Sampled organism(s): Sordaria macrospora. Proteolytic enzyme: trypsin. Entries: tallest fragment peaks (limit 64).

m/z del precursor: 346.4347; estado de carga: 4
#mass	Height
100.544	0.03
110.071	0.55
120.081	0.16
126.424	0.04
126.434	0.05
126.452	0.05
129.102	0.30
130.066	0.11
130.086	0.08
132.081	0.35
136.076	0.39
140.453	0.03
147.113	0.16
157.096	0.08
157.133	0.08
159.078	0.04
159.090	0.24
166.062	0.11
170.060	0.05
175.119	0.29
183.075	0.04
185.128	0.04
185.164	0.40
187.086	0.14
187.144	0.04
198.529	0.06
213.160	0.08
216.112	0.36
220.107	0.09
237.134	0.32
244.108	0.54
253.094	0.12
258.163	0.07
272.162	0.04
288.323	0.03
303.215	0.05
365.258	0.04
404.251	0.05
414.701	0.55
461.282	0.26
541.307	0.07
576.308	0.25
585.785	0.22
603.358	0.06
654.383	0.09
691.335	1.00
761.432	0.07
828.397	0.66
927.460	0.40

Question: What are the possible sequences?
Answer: IVGWVHDDASKR
Est. probability: 0.99

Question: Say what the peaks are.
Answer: 691.335 y6 | 828.397 y7 | 110.071 Imm-H | 414.701 y7^2 | 244.108 int. GW | 185.164 a2 | 927.460 y8 | 216.112 int. GW-CO | 237.134 int. VH | 129.102 int. VG-CO | 175.119 y1 | 461.282 y4 | 576.308 y5 | 159.090 Imm-W | 585.785 y10^2 | 253.094 int. HD | 213.160 b2 | 157.096 int. VG | 303.215 y2 | 159.078 int. AS